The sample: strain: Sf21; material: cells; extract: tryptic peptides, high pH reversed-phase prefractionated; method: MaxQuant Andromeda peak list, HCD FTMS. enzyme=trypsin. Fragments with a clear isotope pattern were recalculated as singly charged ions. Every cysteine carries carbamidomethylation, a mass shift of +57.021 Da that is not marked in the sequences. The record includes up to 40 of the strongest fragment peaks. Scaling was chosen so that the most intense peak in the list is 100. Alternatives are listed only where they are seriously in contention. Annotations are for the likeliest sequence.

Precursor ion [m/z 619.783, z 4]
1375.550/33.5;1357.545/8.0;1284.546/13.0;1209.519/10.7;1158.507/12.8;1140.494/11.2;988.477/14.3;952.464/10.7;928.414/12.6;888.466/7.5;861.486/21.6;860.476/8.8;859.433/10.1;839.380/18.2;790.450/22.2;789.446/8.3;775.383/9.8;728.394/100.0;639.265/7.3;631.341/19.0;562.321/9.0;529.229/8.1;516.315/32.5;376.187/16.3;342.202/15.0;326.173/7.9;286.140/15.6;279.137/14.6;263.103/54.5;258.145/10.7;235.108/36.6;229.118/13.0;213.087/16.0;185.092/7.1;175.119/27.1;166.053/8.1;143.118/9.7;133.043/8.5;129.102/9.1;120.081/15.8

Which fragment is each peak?
y1 175.119
y4 516.315
y5 631.341
y6 728.394
y7 859.433
y8 988.477
b7 928.414
b8++ 529.229
b9 1158.507
b11 1375.550
y14-H2O++ 839.380
b2-H2O++ 120.081
b3-NH3++ 185.092
b9-H2O 1140.494
b11-H2O 1357.545
PD internal 213.087
DL internal 229.118
PDL internal 326.173
DLL internal 342.202
imm. C(cam) 133.043

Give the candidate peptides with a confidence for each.
KQEHEEFETCGIEMPDLLDR (confident, 99%)

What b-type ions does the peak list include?
b7, b8, b9 and b11.

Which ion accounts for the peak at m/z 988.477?
The signal at m/z 988.477 is annotated y8: the last 8 residues (EMPDLLDR), charge 1+.

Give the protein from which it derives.
Translation machinery-associated protein 16 homolog (LOC118274743, A0A9R0EQ04, Spodoptera frugiperda), residues 113 to 132 (shared; other genes: 1).